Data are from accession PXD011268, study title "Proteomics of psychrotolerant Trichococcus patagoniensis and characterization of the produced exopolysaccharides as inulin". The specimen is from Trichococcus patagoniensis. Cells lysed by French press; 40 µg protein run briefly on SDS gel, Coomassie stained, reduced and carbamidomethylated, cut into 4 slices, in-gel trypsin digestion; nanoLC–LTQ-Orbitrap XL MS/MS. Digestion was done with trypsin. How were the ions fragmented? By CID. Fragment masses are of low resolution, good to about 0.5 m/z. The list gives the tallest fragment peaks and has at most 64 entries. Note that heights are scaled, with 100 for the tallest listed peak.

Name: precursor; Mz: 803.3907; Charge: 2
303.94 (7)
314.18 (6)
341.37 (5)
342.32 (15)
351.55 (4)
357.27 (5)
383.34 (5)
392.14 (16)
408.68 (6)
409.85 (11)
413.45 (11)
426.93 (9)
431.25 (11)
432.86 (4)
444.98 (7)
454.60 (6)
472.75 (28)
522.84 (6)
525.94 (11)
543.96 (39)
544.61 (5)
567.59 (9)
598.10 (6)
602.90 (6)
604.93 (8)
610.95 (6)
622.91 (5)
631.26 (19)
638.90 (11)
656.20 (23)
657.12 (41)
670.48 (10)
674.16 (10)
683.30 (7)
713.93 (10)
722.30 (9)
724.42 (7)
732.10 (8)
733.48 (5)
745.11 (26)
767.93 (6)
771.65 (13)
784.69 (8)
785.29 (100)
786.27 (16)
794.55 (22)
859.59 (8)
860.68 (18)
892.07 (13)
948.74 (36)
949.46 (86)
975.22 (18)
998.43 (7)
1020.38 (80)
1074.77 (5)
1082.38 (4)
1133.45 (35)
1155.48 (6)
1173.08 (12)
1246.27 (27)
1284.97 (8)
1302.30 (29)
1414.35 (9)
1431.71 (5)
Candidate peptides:
#1 IDMIIAGM(ox)NPTEER (almost certain, 99%)
Precursor error: +8.1 ppm; Explained intensity: 41%; From protein: Amino acid ABC transporter substrate-binding protein (PAAT family) (C8U37_11459, A0A2T5IHJ0); Protein positions: 113-126; Precursor neutral mass: 1604.767 Da
Fragment assignments:
- 303.94: y2
- 432.86: y3
- 444.98: a4
- 631.26: y5
- 657.12: b6
- 713.93: b7
- 745.11: y6
- 892.07: y7
- 949.46: y8
- 975.22: b9
- 1020.38: y9
- 1133.45: y10
- 1155.48: b11-H2O
- 1246.27: y11
- 1302.30: b12
- 1414.35: b13-NH3